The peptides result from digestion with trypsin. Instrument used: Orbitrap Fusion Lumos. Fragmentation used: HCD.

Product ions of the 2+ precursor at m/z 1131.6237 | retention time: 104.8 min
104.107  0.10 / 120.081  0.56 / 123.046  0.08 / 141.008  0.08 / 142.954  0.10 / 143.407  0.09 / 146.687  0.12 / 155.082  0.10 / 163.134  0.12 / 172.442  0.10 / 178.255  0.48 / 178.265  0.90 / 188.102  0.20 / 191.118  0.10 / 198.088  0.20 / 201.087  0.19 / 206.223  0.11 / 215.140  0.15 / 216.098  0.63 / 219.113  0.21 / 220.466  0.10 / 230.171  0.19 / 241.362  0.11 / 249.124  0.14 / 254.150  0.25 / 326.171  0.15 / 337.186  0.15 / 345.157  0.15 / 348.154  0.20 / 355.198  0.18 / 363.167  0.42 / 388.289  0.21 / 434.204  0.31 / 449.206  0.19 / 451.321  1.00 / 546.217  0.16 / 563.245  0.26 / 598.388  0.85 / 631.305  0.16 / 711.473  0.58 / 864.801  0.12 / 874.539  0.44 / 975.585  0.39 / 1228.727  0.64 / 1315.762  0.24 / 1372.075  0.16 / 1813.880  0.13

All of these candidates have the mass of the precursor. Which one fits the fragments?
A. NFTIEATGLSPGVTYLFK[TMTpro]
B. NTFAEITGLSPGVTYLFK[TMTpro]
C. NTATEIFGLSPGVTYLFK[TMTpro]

B

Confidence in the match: 0.99
Peak labels: 120.08 (F immonium), 155.08 (PG internal), 188.10 (a2), 191.12 (FA-CO internal), 198.09 (b2-H2O), 201.09 (AE internal), 215.14 (IT internal), 216.10 (b2), 219.11 (FA internal), 249.12 (TF internal), 254.15 (PGV internal), 345.16 (b3-H2O), 348.15 (FAE internal), 355.20 (GLSP internal), 363.17 (b3), 434.20 (b4), 449.21 (TFAE internal), 451.32 (y1), 546.22 (b5-NH3), 563.25 (b5), 598.39 (y2), 711.47 (y3), 874.54 (y4), 975.59 (y5), 1228.73 (y8), 1315.76 (y9)